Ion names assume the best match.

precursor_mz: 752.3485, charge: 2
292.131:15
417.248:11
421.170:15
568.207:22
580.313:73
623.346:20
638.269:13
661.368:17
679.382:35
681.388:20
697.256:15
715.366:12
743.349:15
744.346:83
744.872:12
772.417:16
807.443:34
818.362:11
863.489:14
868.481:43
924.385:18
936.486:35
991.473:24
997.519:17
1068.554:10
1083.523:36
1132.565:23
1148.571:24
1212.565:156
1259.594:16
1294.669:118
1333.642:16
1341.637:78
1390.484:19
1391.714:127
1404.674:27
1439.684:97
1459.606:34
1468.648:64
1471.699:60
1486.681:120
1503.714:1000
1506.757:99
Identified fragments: y(3) = 417.248, y(4) = 580.313, y(5) = 679.382, y(6) = 807.443, y(7) = 936.486, y(8) = 1083.523, y(9) = 1212.565, b(2) = 292.131, b(3) = 421.170, b(4) = 568.207, b(5) = 697.256, b(7) = 924.385, y(5)-18 = 661.368, y(9)-64 = 1148.571, parent-18(2+) = 743.349
Top hit: YQEM[Oxidation]EQVYLER - 99%
PTMs: oxidation on M4; Chemical formula: C65H98N16O23S; Calculated mass: 1502.6711 Da; Error: +7.5 ppm; Explained intensity: 19%; Cleavages seen: 7 of 10; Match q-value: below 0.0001; Neutral mass: 1502.682 Da; Order taken from the database: Y1-Q2, L9-R11

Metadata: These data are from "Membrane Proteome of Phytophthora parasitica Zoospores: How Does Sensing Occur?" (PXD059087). Derived from Phytophthora nicotianae. Recorded for this sample: material: zoospore flagella membrane fraction; time: zoospore stage; medium: V8 liquid medium, then 2% water agar for 7 days, zoospores released in water; extract: membrane-enriched (Mem-PER), SDS-PAGE gel band in-gel tryptic digest. Proteins were digested with trypsin. Acquisition was done on timsTOF Pro.